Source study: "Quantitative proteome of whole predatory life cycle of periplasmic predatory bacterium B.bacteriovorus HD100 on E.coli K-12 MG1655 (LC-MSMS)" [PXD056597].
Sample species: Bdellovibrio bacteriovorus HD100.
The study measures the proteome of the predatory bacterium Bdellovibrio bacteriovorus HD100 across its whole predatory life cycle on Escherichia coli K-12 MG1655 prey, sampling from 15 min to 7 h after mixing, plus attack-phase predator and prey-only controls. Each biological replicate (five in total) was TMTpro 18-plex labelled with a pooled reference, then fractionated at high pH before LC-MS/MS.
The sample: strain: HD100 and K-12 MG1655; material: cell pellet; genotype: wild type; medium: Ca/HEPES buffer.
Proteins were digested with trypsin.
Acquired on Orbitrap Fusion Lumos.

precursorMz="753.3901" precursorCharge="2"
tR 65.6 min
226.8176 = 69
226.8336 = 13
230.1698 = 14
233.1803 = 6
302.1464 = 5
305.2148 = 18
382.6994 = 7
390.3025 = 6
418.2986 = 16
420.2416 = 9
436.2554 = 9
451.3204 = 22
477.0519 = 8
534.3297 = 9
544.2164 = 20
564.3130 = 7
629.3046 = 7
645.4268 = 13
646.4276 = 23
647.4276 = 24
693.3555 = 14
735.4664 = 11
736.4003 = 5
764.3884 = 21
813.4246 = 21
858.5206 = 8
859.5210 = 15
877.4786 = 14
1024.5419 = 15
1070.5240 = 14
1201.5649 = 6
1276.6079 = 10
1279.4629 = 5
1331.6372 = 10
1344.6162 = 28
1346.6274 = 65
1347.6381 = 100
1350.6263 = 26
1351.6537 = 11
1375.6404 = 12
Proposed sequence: [+304.2071]-MQEAIFYSGR
Match probability: 99%
Also possible: none
Modifications: a TMTpro tag on the N-terminus | Elemental formula: C61[13C]7H105N15[15N]2O19S | Mass error: -0.8 ppm
What each peak is: {"764.3884": "b(4)", "813.4246": "y(7)", "305.2148": "whole tag", "1024.5419": "b(6)", "693.3555": "b(3)", "1070.5240": "y(9)", "877.4786": "b(5)", "436.2554": "b(1)", "564.3130": "b(2)", "629.3046": "y(5)", "302.1464": "y(3)-NH3", "736.4003": "a(4)"}